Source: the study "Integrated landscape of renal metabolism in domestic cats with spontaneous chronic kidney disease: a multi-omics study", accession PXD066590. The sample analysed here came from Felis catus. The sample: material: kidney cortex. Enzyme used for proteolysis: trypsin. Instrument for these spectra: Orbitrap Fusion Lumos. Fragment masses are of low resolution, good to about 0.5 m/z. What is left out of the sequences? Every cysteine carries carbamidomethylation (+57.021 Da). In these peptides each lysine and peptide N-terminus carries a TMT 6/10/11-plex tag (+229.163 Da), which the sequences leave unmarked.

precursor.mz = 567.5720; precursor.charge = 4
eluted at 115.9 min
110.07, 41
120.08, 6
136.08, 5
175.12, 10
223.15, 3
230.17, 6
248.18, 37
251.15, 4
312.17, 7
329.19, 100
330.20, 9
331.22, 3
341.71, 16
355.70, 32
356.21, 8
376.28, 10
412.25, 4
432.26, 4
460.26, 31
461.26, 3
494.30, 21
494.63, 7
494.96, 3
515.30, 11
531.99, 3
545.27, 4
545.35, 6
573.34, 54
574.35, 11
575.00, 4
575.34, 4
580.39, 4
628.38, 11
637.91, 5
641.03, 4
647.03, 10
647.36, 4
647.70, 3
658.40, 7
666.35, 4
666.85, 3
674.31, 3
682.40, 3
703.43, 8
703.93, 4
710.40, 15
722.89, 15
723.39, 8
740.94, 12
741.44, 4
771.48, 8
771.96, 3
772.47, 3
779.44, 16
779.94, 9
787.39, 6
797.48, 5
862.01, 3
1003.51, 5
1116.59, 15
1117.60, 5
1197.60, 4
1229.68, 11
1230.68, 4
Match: TDPNSRICGHLLVGAAK [90%]
Modifications: only the fixed ones | Elemental formula: C92[13C]8H169N27[15N]2O28S | Bond coverage: 4 of 16 | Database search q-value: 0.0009 | Protein's organism: Felis catus | Observed mass: 2266.259 Da | Residues whose order the peaks leave open: T1-N4, S5-L11, V13-A16
Fragment ions: 110.07 (immonium H) | 329.19 (b4 2+) | 376.28 (y1) | 494.30 (b11 3+) | 515.30 (a3) | 674.31 (y5) | 740.94 (b11 2+) | 787.39 (y6)